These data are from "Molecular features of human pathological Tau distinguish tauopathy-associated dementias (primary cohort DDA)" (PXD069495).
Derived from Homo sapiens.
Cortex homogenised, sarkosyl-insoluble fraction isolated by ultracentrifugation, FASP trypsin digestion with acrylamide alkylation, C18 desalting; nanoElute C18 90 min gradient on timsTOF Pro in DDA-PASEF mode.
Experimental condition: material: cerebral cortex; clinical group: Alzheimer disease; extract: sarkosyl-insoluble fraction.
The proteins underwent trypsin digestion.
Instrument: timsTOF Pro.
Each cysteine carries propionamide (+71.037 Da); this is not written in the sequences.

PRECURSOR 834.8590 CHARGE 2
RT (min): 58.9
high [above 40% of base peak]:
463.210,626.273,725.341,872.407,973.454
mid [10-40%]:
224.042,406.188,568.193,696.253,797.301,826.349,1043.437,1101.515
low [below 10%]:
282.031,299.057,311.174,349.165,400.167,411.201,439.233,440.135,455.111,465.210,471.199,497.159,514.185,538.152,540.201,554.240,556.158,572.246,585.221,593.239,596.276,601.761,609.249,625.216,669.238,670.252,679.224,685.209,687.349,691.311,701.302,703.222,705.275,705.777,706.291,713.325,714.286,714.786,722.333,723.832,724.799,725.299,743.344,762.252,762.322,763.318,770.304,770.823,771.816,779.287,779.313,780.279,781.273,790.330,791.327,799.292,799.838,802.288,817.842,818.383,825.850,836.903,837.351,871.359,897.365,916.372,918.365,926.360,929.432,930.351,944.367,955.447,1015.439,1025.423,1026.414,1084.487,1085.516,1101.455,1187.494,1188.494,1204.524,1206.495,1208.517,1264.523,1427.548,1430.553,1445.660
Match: unknown
Precursor neutral mass: 1667.703 Da